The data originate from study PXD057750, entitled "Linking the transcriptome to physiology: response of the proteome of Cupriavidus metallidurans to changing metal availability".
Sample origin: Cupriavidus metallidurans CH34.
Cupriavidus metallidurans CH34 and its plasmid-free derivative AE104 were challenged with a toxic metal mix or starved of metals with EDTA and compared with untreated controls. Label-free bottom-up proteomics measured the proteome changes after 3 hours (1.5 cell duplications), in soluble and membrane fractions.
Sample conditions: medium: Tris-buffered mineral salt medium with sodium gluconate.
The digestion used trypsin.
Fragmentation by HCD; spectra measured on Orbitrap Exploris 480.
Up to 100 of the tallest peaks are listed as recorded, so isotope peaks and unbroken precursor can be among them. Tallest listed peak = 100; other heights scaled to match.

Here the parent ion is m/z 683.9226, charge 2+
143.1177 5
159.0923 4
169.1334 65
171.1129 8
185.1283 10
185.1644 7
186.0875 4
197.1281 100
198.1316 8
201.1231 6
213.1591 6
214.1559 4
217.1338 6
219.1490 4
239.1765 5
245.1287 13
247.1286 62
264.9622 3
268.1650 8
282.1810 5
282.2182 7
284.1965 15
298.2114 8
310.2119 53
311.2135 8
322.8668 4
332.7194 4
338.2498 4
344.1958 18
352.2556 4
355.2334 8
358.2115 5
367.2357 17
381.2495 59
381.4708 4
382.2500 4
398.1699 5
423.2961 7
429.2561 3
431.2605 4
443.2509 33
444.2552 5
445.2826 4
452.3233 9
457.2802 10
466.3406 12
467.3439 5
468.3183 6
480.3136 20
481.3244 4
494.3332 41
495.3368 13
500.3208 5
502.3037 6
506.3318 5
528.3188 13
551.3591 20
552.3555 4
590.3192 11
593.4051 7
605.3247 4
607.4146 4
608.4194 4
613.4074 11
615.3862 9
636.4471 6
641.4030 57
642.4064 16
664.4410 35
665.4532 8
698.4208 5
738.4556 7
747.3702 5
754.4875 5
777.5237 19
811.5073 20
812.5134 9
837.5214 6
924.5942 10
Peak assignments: y2 = 247.1286; b4 = 381.2495; internal PVIALF = 641.4030; internal IPV = 310.2119; internal PVIAL = 494.3332; b7 = 664.4410; y4 = 443.2509; b5 = 480.3136; b8 = 777.5237; internal FPV = 344.1958; internal GIPV = 367.2357; internal PVIALF iso1 = 642.4064; b3 = 284.1965; internal PVIAL iso1 = 495.3368; y5 = 590.3192; internal LFPV = 457.2802; b9 = 924.5942; a5 = 452.3233; internal IPV iso1 = 311.2135; b2 = 171.1129; internal GIP = 268.1650; internal IAL = 298.2114; b6 = 593.4051; internal IPVI = 423.2961; a7 = 636.4471; y4 iso1 = 444.2552; internal LFP = 358.2115; a2 = 143.1177; internal IALF = 445.2826; b4 iso1 = 382.2500
Call: LGIPVIALFPVID [99%]
Modified residues: none
Calculated mass: 1365.8272 Da
Matched intensity: 55%
Bond coverage: 9 of 12
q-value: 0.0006
Protein: Delta-aminolevulinic acid dehydratase (hemB, Q1LI68)
Measured neutral mass: 1365.831 Da
Residues whose order the peaks leave open: L1-G2, P10-V11, I12-D13